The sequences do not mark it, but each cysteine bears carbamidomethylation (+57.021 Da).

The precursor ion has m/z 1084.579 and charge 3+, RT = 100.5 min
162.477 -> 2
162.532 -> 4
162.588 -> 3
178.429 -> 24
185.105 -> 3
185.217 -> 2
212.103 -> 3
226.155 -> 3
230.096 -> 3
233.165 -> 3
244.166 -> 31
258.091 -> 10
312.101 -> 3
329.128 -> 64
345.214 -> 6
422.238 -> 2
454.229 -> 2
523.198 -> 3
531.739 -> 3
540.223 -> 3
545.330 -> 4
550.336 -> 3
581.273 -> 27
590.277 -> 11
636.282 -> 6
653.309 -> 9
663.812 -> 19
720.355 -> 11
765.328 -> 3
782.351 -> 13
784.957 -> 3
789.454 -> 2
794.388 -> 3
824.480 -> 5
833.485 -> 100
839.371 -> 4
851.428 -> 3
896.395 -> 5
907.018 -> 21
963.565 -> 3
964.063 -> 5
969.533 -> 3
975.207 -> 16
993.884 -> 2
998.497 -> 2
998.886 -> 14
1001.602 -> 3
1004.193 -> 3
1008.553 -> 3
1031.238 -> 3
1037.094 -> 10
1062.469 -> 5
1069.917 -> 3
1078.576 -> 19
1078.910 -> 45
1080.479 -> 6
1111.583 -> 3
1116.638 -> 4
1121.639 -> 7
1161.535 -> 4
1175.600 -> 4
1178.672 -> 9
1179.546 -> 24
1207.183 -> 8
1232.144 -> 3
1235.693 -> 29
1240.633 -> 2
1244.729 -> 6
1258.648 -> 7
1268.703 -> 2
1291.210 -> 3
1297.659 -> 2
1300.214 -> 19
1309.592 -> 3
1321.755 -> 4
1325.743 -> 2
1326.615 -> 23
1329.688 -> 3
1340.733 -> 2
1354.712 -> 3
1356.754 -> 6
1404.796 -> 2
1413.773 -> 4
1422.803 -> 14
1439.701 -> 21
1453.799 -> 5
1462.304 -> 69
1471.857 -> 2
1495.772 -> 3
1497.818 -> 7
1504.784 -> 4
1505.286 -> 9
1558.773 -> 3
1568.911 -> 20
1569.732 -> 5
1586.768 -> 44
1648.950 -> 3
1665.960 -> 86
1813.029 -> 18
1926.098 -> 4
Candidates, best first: {"PCAPNLEGGPSVFIFPPNIKDVLMISLTPK": "55%", "CPAPNLEGGPSVFIFPPNIKDVLMISLTPK": "20%"}
The order of two neighbouring residues is in doubt.
Observed mass: 3250.715 Da
Fragment matches, assuming the first:
244.166 y2 +PK
345.214 y3 +T
545.330 y5 +SL
789.454 y7 +MI
1001.602 y9 +VL
1116.638 y10 +D
1244.729 y11 +K
1471.857 y13 +NI
1568.911 y14 +P
784.957 y14 2+
1665.960 y15 +P
833.485 y15 2+
1813.029 y16 +F
907.018 y16 2+
1926.098 y17 +I
963.565 y17 2+
1037.094 y18 2+ +F
1178.672 y21 2+ +PSV
1207.183 y22 2+ +G
1235.693 y23 2+ +G
1300.214 y24 2+ +E
1356.754 y25 2+ +L
1413.773 y26 2+ +N
1462.304 y27 2+ +P
975.207 y27 3+
1497.818 y28 2+ +A
998.886 y28 3+
258.091 b2 +PC
329.128 b3 +A
540.223 b5 +PN
653.309 b6 +L
782.351 b7 +E
839.371 b8 +G
896.395 b9 +G
1080.479 b11 +PS
1179.546 b12 +V
1326.615 b13 +F
1439.701 b14 +I
1586.768 b15 +F
1175.600 b22 2+
1232.144 b23 2+ +L
1297.659 b24 2+ +M
1504.784 b28 2+
226.155 y2-H2O
824.480 y15-H2O 2+
1121.639 y20-NH3 2+
1291.210 y24-H2O 2+
1453.799 y27-NH3 2+
523.198 b5-NH3
636.282 b6-NH3
765.328 b7-NH3
1062.469 b11-H2O
1161.535 b12-H2O
1309.592 b13-NH3
1569.732 b15-NH3
1495.772 b28-H2O 2+
230.096 a2
1558.773 a15
1078.576 parent-H2O 3+
1078.910 parent-NH3 3+
212.103 int. PN
422.238 int. PPNI
454.229 int. PNLE
550.336 int. PPNIK
964.063 y17 2+ M+1
1505.286 b28 2+ M+1

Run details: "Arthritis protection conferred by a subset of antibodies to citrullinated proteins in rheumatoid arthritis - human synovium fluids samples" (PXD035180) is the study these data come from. Species of origin: Homo sapiens. Sample conditions: material: synovial fluid, immunoprecipitated; clinical group: rheumatoid arthritis. Proteins were proteolysed with trypsin. MS/MS on Orbitrap Fusion Lumos, fragmentation by HCD.